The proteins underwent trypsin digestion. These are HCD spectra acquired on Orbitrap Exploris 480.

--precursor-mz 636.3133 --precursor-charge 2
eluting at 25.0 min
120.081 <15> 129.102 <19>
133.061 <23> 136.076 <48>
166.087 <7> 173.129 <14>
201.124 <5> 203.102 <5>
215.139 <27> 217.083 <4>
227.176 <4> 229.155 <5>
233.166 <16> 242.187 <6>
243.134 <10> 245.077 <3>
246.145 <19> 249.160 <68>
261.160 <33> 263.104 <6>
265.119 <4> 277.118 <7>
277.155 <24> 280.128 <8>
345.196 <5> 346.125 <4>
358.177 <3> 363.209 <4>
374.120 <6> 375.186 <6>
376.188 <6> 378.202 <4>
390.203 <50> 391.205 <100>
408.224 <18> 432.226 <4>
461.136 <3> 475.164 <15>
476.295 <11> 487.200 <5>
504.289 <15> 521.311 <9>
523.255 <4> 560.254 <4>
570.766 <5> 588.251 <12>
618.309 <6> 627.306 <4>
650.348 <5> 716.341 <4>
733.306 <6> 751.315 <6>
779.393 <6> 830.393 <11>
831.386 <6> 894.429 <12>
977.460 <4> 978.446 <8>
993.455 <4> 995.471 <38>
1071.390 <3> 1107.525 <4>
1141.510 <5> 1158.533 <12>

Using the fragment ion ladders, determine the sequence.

The neutral mass calculated from the precursor m/z 636.3133 and charge 2+ is 1270.612 Da.

In the y series, reading runs from the C-terminus and begins at water plus a proton (19.018):
y1 166.087: +147.069 = F
y2 280.128: +114.041 = N
y3 408.224: +128.096 = K
y4 521.311: +113.087 = L/I
y5 650.348: +129.037 = E
y6 779.393: +129.045 = E
y7 894.429: +115.036 = D
y8 995.471: +101.042 = T
y9 1158.533: +163.062 = Y
Between the last y ion and the whole peptide (MH+): 113.09 = L/I

b ladder, starting at 1.007 for a proton, read from the N-terminus:
b2 277.155: +276.148 = a gap, perhaps L/I + Y
b3 378.202: +101.047 = T
b? 751.315: +373.113 = residues left unassigned

Result: IYTDEELKNF, 1270.608 Da (calculated). The ladders do not distinguish L from I.

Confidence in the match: 0.99
What each peak is: 166.087 -> y1, 280.128 -> y2, 408.224 -> y3, 521.311 -> y4, 650.348 -> y5, 779.393 -> y6, 390.203 -> y6^2, 894.429 -> y7, 995.471 -> y8, 1158.533 -> y9, 277.155 -> b2, 378.202 -> b3, 751.315 -> b6, 263.104 -> y2-NH3, 504.289 -> y4-NH3, 977.460 -> y8-H2O, 978.446 -> y8-NH3, 1141.510 -> y9-NH3, 570.766 -> y9-H2O^2, 733.306 -> b6-H2O, 249.160 -> a2, 627.306 -> parent-H2O^2, 215.139 -> internal EL-CO, 217.083 -> internal TD, 242.187 -> internal LK, 243.134 -> internal EL, 245.077 -> internal DE, 265.119 -> internal YT, 346.125 -> internal TDE, 374.120 -> internal DEE, 475.164 -> internal TDEE, 120.081 -> F immonium, 136.076 -> Y immonium